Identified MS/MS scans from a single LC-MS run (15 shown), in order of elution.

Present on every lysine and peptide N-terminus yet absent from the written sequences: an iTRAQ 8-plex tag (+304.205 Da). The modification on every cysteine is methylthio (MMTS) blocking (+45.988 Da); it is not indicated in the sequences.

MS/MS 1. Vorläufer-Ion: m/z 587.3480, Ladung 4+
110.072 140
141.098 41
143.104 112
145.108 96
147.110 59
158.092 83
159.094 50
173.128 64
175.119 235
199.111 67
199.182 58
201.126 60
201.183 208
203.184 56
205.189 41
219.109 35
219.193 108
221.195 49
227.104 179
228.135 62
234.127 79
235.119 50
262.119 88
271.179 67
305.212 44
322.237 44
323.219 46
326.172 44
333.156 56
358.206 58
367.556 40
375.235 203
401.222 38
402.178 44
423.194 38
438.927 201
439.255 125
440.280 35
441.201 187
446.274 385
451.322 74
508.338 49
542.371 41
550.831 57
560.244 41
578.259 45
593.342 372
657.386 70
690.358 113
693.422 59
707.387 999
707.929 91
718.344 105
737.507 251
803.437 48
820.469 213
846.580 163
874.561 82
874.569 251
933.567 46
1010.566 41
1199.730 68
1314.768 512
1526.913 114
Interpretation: KHPEVDVLINFASLR (99%)
Intensity explained: 72%
What each peak is:
y6: 707.39
b6: 1314.77
y4: 446.27
y5: 593.34
b2: 874.57
b1: 737.51
y1: 175.12
y7: 820.47
y3: 375.24
b6 3+: 438.93
internal PEVD: 441.20
internal PE: 227.10
a2: 846.58
imm. H: 110.07
b8: 1526.91
y6-NH3: 690.36
internal NF: 262.12
y1-NH3: 158.09
b5: 1199.73
y2-NH3: 271.18
internal SL-CO: 173.13
internal IN: 228.14
internal SL: 201.13
y3-NH3: 358.21
b4 2+: 550.83
internal NFA: 333.16
internal HP: 235.12
y7-NH3: 803.44
y8: 933.57
internal PEV: 326.17
whole tag: 305.21
b4 3+: 367.56

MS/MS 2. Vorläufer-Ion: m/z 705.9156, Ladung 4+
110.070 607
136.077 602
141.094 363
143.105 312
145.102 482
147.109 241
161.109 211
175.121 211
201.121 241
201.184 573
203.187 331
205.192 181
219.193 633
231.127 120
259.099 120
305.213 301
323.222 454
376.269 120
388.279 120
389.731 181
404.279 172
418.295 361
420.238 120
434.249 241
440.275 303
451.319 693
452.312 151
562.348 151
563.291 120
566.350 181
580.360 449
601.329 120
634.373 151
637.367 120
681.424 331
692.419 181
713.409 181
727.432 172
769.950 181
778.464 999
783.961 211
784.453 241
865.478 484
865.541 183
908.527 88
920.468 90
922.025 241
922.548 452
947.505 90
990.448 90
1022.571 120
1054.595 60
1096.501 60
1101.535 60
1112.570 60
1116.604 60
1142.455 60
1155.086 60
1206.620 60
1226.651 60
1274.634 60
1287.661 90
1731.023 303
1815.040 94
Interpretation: RREPIPSLEAIYLLSPTEK (90%)
Intensity explained: 31%
What each peak is:
y4: 778.46
y1: 451.32
imm. Y: 136.08
y5: 865.48
y2: 580.36
whole tag: 305.21
y11 2+: 784.45
b13 2+: 922.03
b11 2+: 783.96
y4 2+: 389.73
b10 2+: 727.43
y2-H2O: 562.35

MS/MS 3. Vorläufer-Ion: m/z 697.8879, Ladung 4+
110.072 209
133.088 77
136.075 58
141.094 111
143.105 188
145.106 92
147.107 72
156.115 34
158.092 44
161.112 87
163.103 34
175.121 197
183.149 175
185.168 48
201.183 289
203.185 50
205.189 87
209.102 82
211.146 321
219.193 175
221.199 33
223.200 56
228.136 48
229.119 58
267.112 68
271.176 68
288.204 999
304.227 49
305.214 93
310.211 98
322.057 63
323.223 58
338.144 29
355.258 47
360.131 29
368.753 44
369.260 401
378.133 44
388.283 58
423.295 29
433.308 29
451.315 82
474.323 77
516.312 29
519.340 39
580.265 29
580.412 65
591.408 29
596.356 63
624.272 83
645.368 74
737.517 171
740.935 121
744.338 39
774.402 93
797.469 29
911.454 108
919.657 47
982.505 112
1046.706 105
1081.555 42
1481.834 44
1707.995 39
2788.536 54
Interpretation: KPLVLCGDLNVAHEEIDLR (99%)
Intensity explained: 63%
What each peak is:
y2: 288.20
b1 2+: 369.26
internal PL: 211.15
imm. H: 110.07
y1: 175.12
internal PL-CO: 183.15
b1: 737.52
b8 2+: 740.94
y8: 982.51
y7: 911.45
b4: 1046.71
internal PLV: 310.21
whole tag: 305.21
y6: 774.40
internal AH: 209.10
b3 2+: 474.32
y5: 645.37
internal HE: 267.11
y2-NH3: 271.18
b5 2+: 580.41
internal DL: 229.12
p: 2788.54
internal LN: 228.14
a3: 919.66
y1-NH3: 158.09
y9: 1081.56
b10: 1708.00
b9 2+: 797.47
y4: 516.31
internal PLVL: 423.30

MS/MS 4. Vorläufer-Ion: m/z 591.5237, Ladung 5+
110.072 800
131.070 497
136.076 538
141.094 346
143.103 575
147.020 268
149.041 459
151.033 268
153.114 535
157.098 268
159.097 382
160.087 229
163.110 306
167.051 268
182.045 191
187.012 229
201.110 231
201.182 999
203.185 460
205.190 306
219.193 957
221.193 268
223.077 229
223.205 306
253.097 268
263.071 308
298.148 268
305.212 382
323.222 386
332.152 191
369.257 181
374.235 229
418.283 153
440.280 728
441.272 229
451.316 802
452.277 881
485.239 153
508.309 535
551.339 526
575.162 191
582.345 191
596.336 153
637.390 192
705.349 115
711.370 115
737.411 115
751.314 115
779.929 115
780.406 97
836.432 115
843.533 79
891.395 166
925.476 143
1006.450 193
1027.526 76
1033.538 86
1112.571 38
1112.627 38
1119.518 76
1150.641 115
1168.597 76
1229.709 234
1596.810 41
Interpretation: KYDVDTLDM(ox)VFLDHWK (90%)
Intensity explained: 20%
What each peak is:
y1: 451.32
imm. H: 110.07
imm. Y: 136.08
b3 2+: 508.31
whole tag: 305.21
b5: 1229.71
y2: 637.39
b1 2+: 369.26
b8 2+: 779.93
y14 2+: 1027.53

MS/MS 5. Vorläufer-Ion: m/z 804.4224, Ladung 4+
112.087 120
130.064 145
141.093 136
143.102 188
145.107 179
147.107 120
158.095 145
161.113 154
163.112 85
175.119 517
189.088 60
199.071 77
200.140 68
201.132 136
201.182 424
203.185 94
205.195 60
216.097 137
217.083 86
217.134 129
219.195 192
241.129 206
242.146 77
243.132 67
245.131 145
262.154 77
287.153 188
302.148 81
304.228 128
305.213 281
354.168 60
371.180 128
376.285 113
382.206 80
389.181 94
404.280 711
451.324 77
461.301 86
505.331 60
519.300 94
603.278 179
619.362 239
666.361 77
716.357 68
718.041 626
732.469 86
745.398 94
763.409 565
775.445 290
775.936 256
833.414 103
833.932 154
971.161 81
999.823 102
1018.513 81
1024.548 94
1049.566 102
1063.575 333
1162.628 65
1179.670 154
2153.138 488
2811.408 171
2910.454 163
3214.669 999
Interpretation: VTNLSEDTRETDLQELFRPFGSISR (90%)
Intensity explained: 52%
What each peak is:
p: 3214.67
b1: 404.28
y18 3+: 718.04
y7: 763.41
y1: 175.12
b7: 1063.58
whole tag: 305.21
b3: 619.36
y24: 2811.41
y10: 1179.67
y1-NH3: 158.10
imm. R-NH3: 112.09
a1: 376.29
b12 2+: 833.41
y9-NH3: 1049.57
internal PFGS: 389.18
y7-H2O: 745.40
b4: 732.47
internal PFG: 302.15
b15 2+: 1018.51
y7 2+: 382.21
y2: 262.15
y6: 666.36
y10-NH3: 1162.63
b2: 505.33

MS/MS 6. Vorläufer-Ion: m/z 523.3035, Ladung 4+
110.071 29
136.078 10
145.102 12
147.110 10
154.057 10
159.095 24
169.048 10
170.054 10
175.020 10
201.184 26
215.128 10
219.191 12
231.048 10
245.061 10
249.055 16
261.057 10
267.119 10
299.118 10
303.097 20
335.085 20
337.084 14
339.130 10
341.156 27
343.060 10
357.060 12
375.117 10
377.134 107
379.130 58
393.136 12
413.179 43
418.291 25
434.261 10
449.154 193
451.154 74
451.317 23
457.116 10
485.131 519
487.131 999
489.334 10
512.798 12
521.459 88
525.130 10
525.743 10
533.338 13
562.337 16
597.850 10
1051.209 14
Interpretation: LDILHQVAMWQK (90%)
Intensity explained: 4%
What each peak is:
imm. H: 110.07
b1: 418.29
y1: 451.32
b7 2+: 562.34
b6 2+: 512.80
b8 2+: 597.85

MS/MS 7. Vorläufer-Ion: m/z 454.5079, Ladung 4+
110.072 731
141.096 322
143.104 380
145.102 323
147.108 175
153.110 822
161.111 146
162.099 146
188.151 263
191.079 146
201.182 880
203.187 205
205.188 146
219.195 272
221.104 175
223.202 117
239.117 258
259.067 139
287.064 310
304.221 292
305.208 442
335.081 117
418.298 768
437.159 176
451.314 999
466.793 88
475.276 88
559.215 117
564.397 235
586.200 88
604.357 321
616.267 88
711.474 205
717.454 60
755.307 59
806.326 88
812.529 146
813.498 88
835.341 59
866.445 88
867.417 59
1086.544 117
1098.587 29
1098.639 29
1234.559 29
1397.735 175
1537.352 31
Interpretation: IADLCHTFIK (99%)
Intensity explained: 35%
What each peak is:
y1: 451.31
b1: 418.30
imm. H: 110.07
b3: 604.36
y2: 564.40
y3: 711.47
y9: 1397.74
y4: 812.53
b7-H2O: 1086.54
b5: 866.45
b4: 717.45
y6: 1098.59

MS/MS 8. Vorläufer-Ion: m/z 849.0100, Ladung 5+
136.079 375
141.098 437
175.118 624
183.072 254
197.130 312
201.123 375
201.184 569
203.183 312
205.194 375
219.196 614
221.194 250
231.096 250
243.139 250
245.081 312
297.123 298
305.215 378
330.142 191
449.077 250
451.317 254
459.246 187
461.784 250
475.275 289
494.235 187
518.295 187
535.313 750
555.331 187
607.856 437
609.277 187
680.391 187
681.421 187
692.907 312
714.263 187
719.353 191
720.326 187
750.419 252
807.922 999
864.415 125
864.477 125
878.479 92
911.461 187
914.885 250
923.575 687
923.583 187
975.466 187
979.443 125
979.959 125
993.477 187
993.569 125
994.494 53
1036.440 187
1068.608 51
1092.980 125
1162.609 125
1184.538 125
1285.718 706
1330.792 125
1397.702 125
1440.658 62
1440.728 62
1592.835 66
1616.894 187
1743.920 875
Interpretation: KADYQAVDDEIEANLEEFDISEDDIDDGFRR (90%)
Intensity explained: 39%
What each peak is:
b9 2+: 807.92
b10: 1743.92
y4: 535.31
b6: 1285.72
b3: 923.58
y1: 175.12
b5 2+: 607.86
whole tag: 305.22
b7 2+: 692.91
b8 2+: 750.42
y8-H2O: 975.47
y8: 993.48
y16 2+: 979.44
y18 2+: 1092.98

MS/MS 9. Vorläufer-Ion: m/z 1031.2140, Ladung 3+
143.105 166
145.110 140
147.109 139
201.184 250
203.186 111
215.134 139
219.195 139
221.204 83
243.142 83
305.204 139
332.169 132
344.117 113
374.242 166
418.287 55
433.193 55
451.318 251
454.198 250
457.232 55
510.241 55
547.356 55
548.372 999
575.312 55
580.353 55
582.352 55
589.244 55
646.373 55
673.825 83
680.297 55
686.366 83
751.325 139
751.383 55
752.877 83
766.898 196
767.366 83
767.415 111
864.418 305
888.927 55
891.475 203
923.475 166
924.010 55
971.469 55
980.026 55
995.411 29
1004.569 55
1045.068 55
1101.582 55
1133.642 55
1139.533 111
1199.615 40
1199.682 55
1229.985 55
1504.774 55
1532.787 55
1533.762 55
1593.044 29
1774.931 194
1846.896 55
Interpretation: IREYFGEFGEIEAIELPMDPK (90%)
Intensity explained: 35%
What each peak is:
y2: 548.37
y1: 451.32
y5: 891.48
b10 2+: 766.90
b12: 1774.93
b13 2+: 923.48
y3-NH3: 646.37
b14 2+: 980.03
y6: 1004.57
a10: 1504.77
b10: 1532.79
b7: 1199.62

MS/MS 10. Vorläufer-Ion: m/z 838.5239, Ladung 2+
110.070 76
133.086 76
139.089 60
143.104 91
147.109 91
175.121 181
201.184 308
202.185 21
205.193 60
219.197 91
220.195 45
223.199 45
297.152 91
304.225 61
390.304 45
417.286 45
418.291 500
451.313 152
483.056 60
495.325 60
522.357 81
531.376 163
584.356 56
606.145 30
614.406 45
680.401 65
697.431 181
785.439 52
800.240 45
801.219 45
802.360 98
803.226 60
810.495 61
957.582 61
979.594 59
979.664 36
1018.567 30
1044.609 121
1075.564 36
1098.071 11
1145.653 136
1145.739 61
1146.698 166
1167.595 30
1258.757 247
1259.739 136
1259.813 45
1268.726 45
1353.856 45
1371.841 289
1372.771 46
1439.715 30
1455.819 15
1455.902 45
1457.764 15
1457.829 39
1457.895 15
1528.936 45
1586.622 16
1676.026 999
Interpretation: LLTSFLPAQLLR (99%)
Intensity explained: 53%
What each peak is:
p: 1676.03
b1: 418.29
b10-NH3: 1371.84
y11: 1258.76
y1: 175.12
y6: 697.43
b2: 531.38
y10: 1145.65
y9: 1044.61
internal PAQ: 297.15
y6-NH3: 680.40
y8: 957.58
b6: 979.59
a1: 390.30
b3-H2O: 614.41

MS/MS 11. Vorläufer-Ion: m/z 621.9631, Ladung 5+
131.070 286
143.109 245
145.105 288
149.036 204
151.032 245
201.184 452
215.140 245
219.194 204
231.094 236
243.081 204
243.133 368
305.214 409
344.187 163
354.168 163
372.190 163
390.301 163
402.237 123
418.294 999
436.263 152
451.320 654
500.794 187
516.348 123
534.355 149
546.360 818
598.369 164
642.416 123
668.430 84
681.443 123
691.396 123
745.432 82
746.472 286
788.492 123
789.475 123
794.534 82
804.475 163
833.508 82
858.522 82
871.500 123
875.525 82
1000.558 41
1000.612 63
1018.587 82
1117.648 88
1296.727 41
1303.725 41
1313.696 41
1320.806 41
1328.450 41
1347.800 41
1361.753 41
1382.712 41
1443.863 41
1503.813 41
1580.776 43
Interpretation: LQLETEIEALKEELLFM(ox)K (90%)
Intensity explained: 40%
What each peak is:
b1: 418.29
b2: 546.36
y1: 451.32
whole tag: 305.21
y2: 598.37
internal LET: 344.19
a1: 390.30
b3-NH3: 642.42
b4: 788.49
y3: 745.43
y4: 858.52
b6: 1018.59
b6-H2O: 1000.56

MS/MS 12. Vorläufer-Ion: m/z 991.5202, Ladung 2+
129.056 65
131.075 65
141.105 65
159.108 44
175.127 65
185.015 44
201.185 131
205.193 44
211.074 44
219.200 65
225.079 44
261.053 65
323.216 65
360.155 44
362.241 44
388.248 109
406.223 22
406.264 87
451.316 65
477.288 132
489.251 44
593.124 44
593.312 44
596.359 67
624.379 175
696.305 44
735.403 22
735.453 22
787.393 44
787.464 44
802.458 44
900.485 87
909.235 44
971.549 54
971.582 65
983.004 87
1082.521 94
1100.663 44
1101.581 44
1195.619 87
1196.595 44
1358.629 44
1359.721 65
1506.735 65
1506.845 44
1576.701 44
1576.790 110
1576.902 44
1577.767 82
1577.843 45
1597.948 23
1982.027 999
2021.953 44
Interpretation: TAFYLAEFFVNEAR (90%)
Intensity explained: 18%
What each peak is:
b3: 624.38
y13: 1576.79
y9: 1082.52
b1: 406.26
p-NH3 2+: 983.00
y10: 1195.62
b6: 971.55
y4: 489.25

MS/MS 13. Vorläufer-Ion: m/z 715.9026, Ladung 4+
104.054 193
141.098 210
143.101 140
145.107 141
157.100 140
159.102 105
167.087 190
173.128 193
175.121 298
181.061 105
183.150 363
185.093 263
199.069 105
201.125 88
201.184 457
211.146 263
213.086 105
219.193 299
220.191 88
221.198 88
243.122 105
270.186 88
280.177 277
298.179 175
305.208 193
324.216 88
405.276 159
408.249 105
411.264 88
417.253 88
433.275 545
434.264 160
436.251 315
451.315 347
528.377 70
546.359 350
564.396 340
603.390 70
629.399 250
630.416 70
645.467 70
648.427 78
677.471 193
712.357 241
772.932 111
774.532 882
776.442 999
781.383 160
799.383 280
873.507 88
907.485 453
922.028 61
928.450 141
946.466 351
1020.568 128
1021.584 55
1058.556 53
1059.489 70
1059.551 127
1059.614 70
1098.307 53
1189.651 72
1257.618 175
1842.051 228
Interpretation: QLTEMLPSILNQLGADSLTSLRR (90%)
Intensity explained: 29%
What each peak is:
b4: 776.44
b1: 433.28
b5: 907.49
b2: 546.36
y1: 175.12
b3-H2O: 629.40
imm. M: 104.05
internal LPS: 298.18
a1: 405.28
b6: 1020.57
internal LPSI: 411.26
y10-NH3: 1058.56

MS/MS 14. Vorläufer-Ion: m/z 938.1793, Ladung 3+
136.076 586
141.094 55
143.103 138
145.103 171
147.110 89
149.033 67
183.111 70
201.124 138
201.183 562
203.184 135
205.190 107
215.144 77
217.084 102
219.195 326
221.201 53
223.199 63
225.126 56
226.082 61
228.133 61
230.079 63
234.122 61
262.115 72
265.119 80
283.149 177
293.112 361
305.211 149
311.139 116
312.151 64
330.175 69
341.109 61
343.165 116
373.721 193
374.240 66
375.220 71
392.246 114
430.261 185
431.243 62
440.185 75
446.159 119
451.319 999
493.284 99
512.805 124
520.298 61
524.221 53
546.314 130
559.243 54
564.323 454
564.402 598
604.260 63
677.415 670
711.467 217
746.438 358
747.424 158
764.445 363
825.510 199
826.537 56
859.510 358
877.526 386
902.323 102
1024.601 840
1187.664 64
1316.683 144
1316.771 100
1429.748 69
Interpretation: STAISLFYELSENDLNFIK (99%)
Intensity explained: 64%
What each peak is:
y1: 451.32
b7: 1024.60
b4: 677.42
y2: 564.40
imm. Y: 136.08
b3: 564.32
b6: 877.53
b5: 764.45
internal YE: 293.11
b5-H2O: 746.44
b6-H2O: 859.51
y3: 711.47
y4: 825.51
whole tag: 305.21
b9: 1316.68
internal IS: 201.12
b3-H2O: 546.31
internal FY: 311.14
b1: 392.25
b2: 493.28
internal YE-CO: 265.12
internal IS-H2O: 183.11
b8: 1187.66
internal ND: 230.08
internal LN: 228.13

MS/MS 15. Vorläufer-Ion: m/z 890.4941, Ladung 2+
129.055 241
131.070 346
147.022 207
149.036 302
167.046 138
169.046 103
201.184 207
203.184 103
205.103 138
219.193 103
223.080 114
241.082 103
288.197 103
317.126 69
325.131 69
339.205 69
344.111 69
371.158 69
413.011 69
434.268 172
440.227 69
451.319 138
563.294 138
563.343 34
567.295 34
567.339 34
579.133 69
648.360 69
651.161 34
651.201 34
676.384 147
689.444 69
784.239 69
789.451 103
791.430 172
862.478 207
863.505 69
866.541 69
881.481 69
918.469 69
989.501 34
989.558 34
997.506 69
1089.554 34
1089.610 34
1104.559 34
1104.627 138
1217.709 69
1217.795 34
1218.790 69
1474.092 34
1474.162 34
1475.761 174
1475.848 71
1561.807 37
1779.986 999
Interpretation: EEIIEAFVQELR (90%)
Intensity explained: 35%
What each peak is:
p: 1779.99
y7: 862.48
b10-NH3: 1475.76
y6: 791.43
b3: 676.38
b2: 563.29
y9: 1104.63
b4: 789.45
p-H2O 2+: 881.48
y10: 1217.71
b6: 989.56

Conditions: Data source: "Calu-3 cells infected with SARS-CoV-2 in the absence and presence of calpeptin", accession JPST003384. Origin (species): Homo sapiens. Recorded for this sample: strain: Calu-3; material: cells. Protein digestion was performed with trypsin. Acquired on TripleTOF 5600.